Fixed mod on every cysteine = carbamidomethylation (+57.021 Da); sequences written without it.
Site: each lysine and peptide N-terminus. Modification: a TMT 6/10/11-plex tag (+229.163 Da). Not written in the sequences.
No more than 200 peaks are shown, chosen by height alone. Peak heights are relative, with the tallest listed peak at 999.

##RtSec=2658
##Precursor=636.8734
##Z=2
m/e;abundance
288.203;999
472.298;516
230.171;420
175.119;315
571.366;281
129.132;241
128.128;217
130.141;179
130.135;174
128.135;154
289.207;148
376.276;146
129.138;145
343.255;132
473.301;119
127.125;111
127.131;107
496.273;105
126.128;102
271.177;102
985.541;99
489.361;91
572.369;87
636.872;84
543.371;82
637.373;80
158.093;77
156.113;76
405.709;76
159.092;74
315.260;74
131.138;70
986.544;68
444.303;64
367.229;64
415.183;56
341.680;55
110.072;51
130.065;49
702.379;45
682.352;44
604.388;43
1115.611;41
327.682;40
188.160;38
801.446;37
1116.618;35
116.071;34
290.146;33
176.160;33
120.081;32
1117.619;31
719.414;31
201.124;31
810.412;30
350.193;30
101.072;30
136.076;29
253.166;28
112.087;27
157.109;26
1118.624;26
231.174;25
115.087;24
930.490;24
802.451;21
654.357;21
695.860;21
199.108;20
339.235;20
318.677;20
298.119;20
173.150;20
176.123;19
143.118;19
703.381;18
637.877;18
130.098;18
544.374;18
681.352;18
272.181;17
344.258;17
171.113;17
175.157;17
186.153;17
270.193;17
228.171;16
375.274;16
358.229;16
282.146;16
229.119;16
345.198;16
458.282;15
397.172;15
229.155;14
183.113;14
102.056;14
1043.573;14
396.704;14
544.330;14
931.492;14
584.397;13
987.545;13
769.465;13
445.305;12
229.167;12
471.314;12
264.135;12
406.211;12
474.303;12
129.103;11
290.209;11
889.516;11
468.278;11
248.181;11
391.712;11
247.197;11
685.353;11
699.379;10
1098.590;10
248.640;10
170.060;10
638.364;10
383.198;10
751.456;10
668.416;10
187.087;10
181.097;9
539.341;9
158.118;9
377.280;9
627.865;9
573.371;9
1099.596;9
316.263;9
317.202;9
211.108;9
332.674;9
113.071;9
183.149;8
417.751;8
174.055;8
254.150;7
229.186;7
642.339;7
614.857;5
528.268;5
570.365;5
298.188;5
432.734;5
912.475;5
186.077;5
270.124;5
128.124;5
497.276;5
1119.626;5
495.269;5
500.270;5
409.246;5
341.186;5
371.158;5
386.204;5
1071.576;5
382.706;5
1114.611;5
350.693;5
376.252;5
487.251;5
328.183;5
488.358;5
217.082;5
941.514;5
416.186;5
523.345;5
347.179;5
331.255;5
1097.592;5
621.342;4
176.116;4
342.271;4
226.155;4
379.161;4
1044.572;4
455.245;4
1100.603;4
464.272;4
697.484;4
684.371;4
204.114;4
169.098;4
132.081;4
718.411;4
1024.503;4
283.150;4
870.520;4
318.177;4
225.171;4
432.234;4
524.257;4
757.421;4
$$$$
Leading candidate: LEVPTTDLR [0.99]
Modifications: only the fixed ones | Monoisotopic mass: 1271.7288 Da | Intensity explained: 72% | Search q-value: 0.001 | Organism: Mus musculus | Measured neutral mass: 1271.732 Da
Ions assigned: 288.203 y(2); 472.298 b(2); 230.171 cleaved tag; 175.119 y(1); 571.366 b(3); 129.132 reporter; 128.128 reporter; 130.141 reporter; 130.135 reporter; 128.135 reporter; 289.207 y(2) 13C; 129.138 reporter; 343.255 b(1); 473.301 b(2) 13C; 127.125 reporter; 127.131 reporter; 126.128 reporter; 271.177 y(2)-NH3; 985.541 b(7); 572.369 b(3) 13C; 636.872 p++; 543.371 a(3); 637.373 p++ 13C; 158.093 y(1)-NH3; 315.260 a(1); 131.138 reporter; 986.544 b(7) 13C; 444.303 a(2); 415.183 int. PTTD; 702.379 y(6); 801.446 y(7); 201.124 int. EV-CO; 112.087 R-NH3 immonium; 157.109 y(1)-H2O; 231.174 cleaved tag 13C; 930.490 y(8); 802.451 y(7) 13C; 199.108 int. PT; 176.123 y(1) 13C; 703.381 y(6) 13C; 637.877 p++ 13C2; 544.374 a(3) 13C; 272.181 y(2)-NH3 13C; 344.258 b(1) 13C; 171.113 int. PT-CO; 270.193 y(2)-H2O; 229.119 int. EV; 102.056 E immonium; 931.492 y(8) 13C; 987.545 b(7) 13C2; 769.465 b(5); 445.305 a(2) 13C; 474.303 b(2) 13C2; 290.209 y(2) 13C2; 685.353 y(6)-NH3; 751.456 b(5)-H2O; 668.416 b(4); 181.097 int. PT-H2O; 627.865 p-H2O++; 573.371 b(3) 13C2; 316.263 a(1) 13C; 211.108 int. EV-H2O; 528.268 int. PTTDL; 912.475 y(8)-H2O; 128.124 reporter; 386.204 y(3)-NH3; 487.251 y(4)-NH3; 217.082 int. TD; 416.186 int. PTTD 13C; 684.371 y(6)-H2O; 870.520 b(6)

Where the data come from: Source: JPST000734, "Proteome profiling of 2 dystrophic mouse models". Organism(s): Mus musculus. The sample: strain: C57BL/6 background; material: tibialis anterior muscle; health: mixed: healthy and Duchenne muscular dystrophy models; multiplexed genotypes: wild type, mdx, mdx52 (3 mice each); fraction: IEF fraction 32. Proteolysis: trypsin. The mass spectrometer used was Q Exactive, with HCD as the fragmentation method.